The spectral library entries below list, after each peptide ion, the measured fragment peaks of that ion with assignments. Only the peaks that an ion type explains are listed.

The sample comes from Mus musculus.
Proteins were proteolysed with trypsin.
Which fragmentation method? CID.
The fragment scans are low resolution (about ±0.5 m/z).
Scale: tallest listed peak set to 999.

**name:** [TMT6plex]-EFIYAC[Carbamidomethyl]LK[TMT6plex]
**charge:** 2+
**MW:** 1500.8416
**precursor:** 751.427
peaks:
376.18,509 (y1) | 506.15,638 (b2) | 619.21,714 (b3) | 649.17,405 (y3) | 720.20,559 (y4) | 742.32,491 (p-H2O^2+) | 782.22,415 (b4) | 853.13,425 (b5) | 883.21,999 (y5) | 1143.48,560 (y7) |
1144.63,104 (y7 13C)
$$$$
Confidence in the match: 0.99

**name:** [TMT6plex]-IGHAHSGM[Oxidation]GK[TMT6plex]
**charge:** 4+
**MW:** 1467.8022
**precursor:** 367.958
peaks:
290.81,286 (y3^2+) | 346.35,999 (b8^3+) | 376.19,154 (y1) | 433.26,472 (y2) | 434.26,63 (y2 13C) | 436.27,228 (b7-H2O^2+) | 518.77,142 (b8^2+)
$$$$
Confidence in the match: 0.99